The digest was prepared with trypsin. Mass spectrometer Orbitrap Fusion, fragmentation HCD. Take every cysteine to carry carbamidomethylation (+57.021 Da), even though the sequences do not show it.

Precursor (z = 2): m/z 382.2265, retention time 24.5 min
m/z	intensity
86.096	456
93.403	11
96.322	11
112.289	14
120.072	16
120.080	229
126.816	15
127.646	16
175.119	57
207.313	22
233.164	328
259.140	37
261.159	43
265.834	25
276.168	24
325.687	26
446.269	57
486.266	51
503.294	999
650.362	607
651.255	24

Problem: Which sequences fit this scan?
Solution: IFGGITR (0.99)

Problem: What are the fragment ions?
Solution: 503.294 (y5), 650.362 (y6), 86.096 (immonium L/I), 233.164 (a2), 120.080 (immonium F), 175.119 (y1), 446.269 (y4), 486.266 (y5-NH3), 261.159 (b2), 259.140 (y2-NH3), 325.687 (y6 2+), 276.168 (y2)

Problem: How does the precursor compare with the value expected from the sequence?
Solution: The error is -0.5 ppm relative to the theoretical m/z of 382.2267.

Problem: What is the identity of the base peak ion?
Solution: m/z 503.294 is labelled y5, which refers to the last 5 residues (GGITR), charge 1+.

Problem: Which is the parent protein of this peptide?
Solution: Succinate--CoA ligase [ADP-forming] subunit beta (sucC, A0A0D8FTE7), residues 310 to 316.

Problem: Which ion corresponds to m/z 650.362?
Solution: Ion: y6. m/z: 650.362. Corresponds to the last 6 residues (FGGITR), charge 1+.